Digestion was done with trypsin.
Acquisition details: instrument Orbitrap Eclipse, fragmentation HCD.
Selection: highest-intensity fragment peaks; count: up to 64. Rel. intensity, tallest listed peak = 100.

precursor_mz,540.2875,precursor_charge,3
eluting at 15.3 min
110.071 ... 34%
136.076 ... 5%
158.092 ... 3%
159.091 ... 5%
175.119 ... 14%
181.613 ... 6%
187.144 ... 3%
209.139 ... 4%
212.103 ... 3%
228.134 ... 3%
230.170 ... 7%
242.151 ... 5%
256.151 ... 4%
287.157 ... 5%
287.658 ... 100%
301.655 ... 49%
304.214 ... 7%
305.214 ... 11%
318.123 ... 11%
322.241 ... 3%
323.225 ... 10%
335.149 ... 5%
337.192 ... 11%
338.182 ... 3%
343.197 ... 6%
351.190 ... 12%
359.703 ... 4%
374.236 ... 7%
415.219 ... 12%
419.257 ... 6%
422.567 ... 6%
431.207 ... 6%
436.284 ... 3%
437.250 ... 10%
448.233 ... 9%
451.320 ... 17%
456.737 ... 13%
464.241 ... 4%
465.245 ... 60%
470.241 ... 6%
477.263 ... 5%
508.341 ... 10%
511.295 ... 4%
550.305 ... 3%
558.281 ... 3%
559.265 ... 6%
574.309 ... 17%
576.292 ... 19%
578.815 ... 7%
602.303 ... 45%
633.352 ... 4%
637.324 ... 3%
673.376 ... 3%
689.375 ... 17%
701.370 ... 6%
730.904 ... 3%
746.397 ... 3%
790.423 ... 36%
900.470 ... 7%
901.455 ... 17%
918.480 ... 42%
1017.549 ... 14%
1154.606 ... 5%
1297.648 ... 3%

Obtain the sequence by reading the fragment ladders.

Precursor neutral mass is 1617.841 Da (m/z 540.2875, charge state 3+).

y-ion series, C-terminus onward, starting at 19.018 (water plus a proton):
y1 175.119: +156.101 = R
y2 335.149: +160.030 = C(+57.02)
y3 448.233: +113.084 = L/I
y4 576.292: +128.059 = Q
y5 689.375: +113.083 = L/I
y6 790.423: +101.048 = T
y7 918.480: +128.057 = Q
y8 1017.549: +99.069 = V
y9 1154.606: +137.057 = H
From: last y ion; to: whole peptide (MH+); difference: 464.24 = C(+57.02) with the terminal +304.21

Take a proton (1.007) as the start and read the b series from the N-terminus:
b1 465.245: +464.238 = C(+57.02) with the terminal +304.21
b2 602.303: +137.058 = H
b3 701.370: +99.067 = V

[TMTpro]-C[Carbamidomethyl]HVQTIQLC[Carbamidomethyl]R, calculated mass 1617.840 Da, is the peptide that was matched. Caveat: nothing in these steps tells L from I.

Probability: 99%
Labelled peaks: b1 = 465.245; b2++ = 301.655; b2 = 602.303; y7 = 918.480; y6 = 790.423; imm(H) = 110.071; y4 = 576.292; y5 = 689.375; y7-NH3 = 901.455; a2 = 574.309; y8 = 1017.549; y1 = 175.119; b5-H2O++ = 456.737; b3++ = 351.190; b4++ = 415.219; intact tag = 305.214; y2-NH3 = 318.123; a1 = 437.250; y3 = 448.233; y7-H2O = 900.470; y4-NH3 = 559.265; y3-NH3 = 431.207; b3 = 701.370; internal QTI = 343.197; y2 = 335.149; internal IQ = 242.151; y9 = 1154.606; a3 = 673.376; y1-NH3 = 158.092; internal VQ = 228.134; y4-H2O = 558.281